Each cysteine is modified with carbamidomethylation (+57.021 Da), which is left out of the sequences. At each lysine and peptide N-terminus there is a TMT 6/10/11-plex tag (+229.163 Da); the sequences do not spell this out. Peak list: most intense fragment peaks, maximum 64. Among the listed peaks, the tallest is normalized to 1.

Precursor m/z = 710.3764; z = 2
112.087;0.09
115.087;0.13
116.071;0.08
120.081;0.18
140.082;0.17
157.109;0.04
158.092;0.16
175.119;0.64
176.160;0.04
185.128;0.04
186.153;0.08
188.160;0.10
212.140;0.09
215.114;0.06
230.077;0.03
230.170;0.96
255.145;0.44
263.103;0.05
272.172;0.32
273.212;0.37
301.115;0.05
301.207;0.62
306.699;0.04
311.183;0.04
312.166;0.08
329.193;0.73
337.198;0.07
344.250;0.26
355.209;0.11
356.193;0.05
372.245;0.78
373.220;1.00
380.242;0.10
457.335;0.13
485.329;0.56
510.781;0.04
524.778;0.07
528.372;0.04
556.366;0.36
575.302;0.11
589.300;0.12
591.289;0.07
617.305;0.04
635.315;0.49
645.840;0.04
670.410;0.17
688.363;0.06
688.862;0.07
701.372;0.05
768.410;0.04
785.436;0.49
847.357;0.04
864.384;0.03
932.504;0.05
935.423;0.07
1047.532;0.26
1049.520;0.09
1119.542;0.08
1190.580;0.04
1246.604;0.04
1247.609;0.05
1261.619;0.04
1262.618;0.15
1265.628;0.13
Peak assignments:
* 112.087 = imm. R-NH3
* 120.081 = imm. F
* 157.109 = y1-H2O
* 158.092 = y1-NH3
* 175.119 = y1
* 185.128 = internal AL
* 230.077 = internal ND
* 230.170 = intact tag
* 255.145 = y2-NH3
* 263.103 = internal DF
* 272.172 = y2
* 273.212 = a1
* 301.115 = internal AND
* 301.207 = b1
* 344.250 = a2
* 355.209 = y3-H2O
* 356.193 = y3-NH3
* 372.245 = b2
* 373.220 = y3
* 457.335 = a3
* 485.329 = b3
* 528.372 = a4
* 556.366 = b4
* 617.305 = y5-H2O
* 635.315 = y5
* 670.410 = b5
* 701.372 = prec-H2O++
* 768.410 = b6-NH3
* 785.436 = b6
* 847.357 = y7-NH3
* 864.384 = y7
* 932.504 = b7
* 935.423 = y8
* 1047.532 = b8
* 1119.542 = y10
Possible peptides:
#1 AALANDFDTPR (0.99)
Mods: only the fixed ones; Formula: C59[13C]4H99N16[15N]O20; Monoisotopic mass: 1418.7357 Da; Error: +1.8 ppm; Explained intensity: 76%; Cleavages seen: 10 of 10; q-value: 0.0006; From protein: Probable cysteine--tRNA ligase, mitochondrial (Cars2, Q8BYM8); Position in protein: 393-403; Measured neutral mass: 1418.738 Da; Order taken from the database: none

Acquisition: The biological source of the sample is Mus musculus. Digestion: trypsin. Which instrument and fragmentation? Q Exactive and HCD.